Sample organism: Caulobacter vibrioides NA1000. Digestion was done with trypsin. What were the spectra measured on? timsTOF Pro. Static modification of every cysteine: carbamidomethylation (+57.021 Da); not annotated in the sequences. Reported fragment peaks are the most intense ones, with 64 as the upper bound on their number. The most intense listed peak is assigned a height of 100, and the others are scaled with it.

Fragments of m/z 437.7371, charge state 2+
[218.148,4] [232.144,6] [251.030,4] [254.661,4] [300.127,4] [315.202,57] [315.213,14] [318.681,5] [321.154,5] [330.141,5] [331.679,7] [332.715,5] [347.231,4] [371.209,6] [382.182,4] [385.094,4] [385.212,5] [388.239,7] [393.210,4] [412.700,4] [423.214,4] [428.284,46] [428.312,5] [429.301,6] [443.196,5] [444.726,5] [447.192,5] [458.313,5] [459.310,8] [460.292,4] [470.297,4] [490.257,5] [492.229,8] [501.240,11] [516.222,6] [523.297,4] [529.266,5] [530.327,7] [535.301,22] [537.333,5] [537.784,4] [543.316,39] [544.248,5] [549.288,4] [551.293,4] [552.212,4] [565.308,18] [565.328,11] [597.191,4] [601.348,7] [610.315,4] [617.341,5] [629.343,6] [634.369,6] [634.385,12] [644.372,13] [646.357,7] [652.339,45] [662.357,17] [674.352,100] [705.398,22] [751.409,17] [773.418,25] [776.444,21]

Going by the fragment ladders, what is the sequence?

Neutral mass 873.460 Da (precursor m/z 437.7371, 2+).

y series, read from the C-terminus, starting from water plus a proton (19.018):
y2 218.148: +199.130 = tentatively A + K, order unknown
y3 315.202: +97.054 = P
y4 428.284: +113.082 = L/I
y5 543.316: +115.032 = D
y6 674.352: +131.036 = M
y7 773.418: +99.066 = V
From the last y ion up to MH+: 101.05 = T

That gives TVMDLP<199.130>; these steps do not settle the rest. L = Leu or Ile.

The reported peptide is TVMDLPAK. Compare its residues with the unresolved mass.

Gap 199.130 -> AK (199.132)
The peptide's calculated mass is 873.463 Da.

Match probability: 0.99
Identified fragments:
* 218.148 = y2
* 315.202 = y3
* 428.284 = y4
* 447.192 = b4
* 543.316 = y5
* 674.352 = y6
* 773.418 = y7
Looks chimeric with: VAAVFVNR, charge 2, m/z 438.26; its peaks: y4 535.301, y5 634.369, y6 705.398, y7 776.444